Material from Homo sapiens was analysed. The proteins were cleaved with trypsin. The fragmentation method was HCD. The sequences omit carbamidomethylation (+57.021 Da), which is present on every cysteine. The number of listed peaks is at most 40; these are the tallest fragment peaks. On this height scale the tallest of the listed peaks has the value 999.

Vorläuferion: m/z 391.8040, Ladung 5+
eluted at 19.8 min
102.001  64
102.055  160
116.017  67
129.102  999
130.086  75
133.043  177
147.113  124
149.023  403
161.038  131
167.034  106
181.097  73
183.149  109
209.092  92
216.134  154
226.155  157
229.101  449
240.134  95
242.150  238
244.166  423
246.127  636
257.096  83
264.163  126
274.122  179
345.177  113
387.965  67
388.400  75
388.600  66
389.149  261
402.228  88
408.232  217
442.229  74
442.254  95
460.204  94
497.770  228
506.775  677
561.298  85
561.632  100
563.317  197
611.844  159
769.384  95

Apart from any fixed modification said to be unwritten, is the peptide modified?
The answer is no.

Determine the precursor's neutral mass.
Computed: 1953.984 Da. Method: (m/z − 1.00728) × 5.

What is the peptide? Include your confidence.
1) CIDSKEPIERPEEKPK, probability 99%

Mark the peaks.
{"imm. E": 102.055, "y1-H2O": 129.102, "y1-NH3": 130.086, "a1": 133.043, "y1": 147.113, "int SK": 216.134, "y2-H2O": 226.155, "y4-H2O++": 242.150, "y2": 244.166, "a2": 246.127, "b2": 274.122, "int SKE": 345.177, "precursor-NH3^5": 388.400, "precursor-NH3^5 M+1": 388.600, "b3": 389.149, "y10+++": 408.232, "int SKEP": 442.229, "y7++": 442.254, "int DSKE": 460.204, "y8-H2O++": 497.770, "y8++": 506.775, "y14+++": 561.298, "y14+++ M+1": 561.632, "y9++": 563.317, "y10++": 611.844}